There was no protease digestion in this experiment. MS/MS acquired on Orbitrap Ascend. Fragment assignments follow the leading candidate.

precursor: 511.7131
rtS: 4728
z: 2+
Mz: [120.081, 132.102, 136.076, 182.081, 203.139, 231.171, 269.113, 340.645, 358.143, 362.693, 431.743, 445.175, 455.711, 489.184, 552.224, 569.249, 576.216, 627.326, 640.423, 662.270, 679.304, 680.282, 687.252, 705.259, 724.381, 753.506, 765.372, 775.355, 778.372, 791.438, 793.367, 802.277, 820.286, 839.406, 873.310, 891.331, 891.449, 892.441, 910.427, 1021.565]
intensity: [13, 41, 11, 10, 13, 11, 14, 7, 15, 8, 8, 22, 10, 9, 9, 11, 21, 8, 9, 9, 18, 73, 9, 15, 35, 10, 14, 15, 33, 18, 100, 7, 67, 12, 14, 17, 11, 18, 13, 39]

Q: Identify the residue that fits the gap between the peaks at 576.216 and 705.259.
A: gap=129.043; residue=glutamate (E); residue mass=129.043

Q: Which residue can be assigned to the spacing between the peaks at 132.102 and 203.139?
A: The separation is 71.037, consistent with alanine (A) at residue mass 71.037.

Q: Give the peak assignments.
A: y(1) +L = 132.10, y(2) +A = 203.14, b(4) = 445.18, b(5) +M = 576.22, b(6) +E = 705.26, b(7) +D = 820.29, b(8) +A = 891.33, b(6)-H2O = 687.25, b(7)-H2O = 802.28, b(8)-H2O = 873.31, int(PME) = 358.14, int(PMEM) = 489.18

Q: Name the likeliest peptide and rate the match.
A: SPMEMEDAL
Probability: 99%

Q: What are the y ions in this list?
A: y1 and y2.

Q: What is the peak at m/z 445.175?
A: The identity of the m/z 445.175 peak is b(4): the first 4 residues (SPME), charge 1+.

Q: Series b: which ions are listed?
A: b4, b5, b6, b7 and b8.

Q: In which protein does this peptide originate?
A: Zinc finger protein 217 (ZNF217, O75362), residues 30 to 38.